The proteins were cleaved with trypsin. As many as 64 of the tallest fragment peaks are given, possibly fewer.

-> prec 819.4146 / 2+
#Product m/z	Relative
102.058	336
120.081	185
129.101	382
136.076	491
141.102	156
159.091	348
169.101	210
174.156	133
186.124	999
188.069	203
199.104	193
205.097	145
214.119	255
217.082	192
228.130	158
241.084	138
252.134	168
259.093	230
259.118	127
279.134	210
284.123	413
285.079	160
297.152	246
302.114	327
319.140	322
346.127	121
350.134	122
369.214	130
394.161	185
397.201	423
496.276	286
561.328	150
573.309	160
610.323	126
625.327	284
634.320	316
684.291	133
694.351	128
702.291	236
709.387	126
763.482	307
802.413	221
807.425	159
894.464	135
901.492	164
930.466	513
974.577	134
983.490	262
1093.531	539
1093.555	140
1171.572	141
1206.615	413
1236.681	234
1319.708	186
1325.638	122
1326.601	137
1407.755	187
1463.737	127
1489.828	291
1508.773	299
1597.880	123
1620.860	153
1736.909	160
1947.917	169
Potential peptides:
1. KYNVEPAQYLINW (prob. 90%)
Precursor mass error: -6.3 ppm; Intensity explained: 26%; Cleavages seen: 7 of 12; Neutral mass: 1636.815 Da; Specificity: one end was not made by the enzyme
What each peak is:
1093.531 b9
930.466 b8
136.076 Imm-Y
1206.615 b10
159.091 Imm-W
302.114 y2-NH3
319.140 y2
634.320 b5
802.413 b7
1319.708 b11
205.097 y1